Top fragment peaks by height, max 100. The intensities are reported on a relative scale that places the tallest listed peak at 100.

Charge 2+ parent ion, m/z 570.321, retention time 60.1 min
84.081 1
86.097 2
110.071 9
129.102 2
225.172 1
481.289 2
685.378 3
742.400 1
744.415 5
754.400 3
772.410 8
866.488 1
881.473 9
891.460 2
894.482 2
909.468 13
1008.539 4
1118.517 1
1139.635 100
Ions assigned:
b4: 481.29
b6: 685.38
b7: 772.41
b8: 909.47
b9: 1008.54
b7-18: 754.40
b8-18: 891.46
a7: 744.42
a8: 881.47
prec: 1139.64
immonium L/I: 86.10
immonium H: 110.07
Leading candidate: RLPNFGSHVL (firm, 99%)
Mods: none
Formula: C52H82N16O13
Calculated monoisotopic mass: 1138.6247 Da
Share of listed intensity explained: 94%
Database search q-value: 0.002
From protein: GTPase-activating protein and VPS9 domain-containing protein 1 (GAPVD1, Q14C86)
Organism: Homo sapiens

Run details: The sample derives from Homo sapiens. Sample conditions: run type: fraction series; strain: SK-N-MC expressing HLA-A*02:01; material: cells; health: Ewing sarcoma; treatment: untreated; extract: HLA class I peptides (bb7.2 immunoprecipitation); fraction: 4. Undigested sample; no protease applied. Instrument: Orbitrap Fusion.